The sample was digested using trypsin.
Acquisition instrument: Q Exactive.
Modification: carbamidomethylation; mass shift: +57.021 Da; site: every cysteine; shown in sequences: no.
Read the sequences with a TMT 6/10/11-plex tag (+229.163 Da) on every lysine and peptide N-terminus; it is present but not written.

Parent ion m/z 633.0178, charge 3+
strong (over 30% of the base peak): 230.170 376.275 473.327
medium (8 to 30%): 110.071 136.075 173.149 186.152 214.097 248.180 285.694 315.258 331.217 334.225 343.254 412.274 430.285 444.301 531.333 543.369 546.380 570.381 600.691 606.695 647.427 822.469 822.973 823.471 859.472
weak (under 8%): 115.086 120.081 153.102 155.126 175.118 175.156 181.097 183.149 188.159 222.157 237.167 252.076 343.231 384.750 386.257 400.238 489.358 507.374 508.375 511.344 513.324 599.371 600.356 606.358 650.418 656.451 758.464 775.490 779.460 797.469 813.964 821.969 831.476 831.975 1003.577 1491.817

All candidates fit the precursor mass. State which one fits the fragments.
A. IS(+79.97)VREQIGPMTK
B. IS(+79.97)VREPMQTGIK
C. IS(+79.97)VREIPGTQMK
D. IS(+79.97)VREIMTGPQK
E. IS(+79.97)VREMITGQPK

It is B, IS(+79.97)VREPMQTGIK. Ion types: b and y; matched: 3 for A, 7 for B, 3 for C, 3 for D and 5 for E.

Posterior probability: 99%
Labelled peaks: [(230.170, "cleaved tag"), (315.258, "a_1"), (334.225, "b_4-98(2+)"), (343.254, "b_1"), (376.275, "y_1"), (412.274, "b_2-98"), (489.358, "y_2"), (511.344, "b_3-98"), (546.380, "y_3"), (600.356, "precursor-98(3+)"), (600.691, "precursor-98(3+) iso1"), (647.427, "y_4"), (758.464, "y_5-17"), (775.490, "y_5"), (1003.577, "y_7")]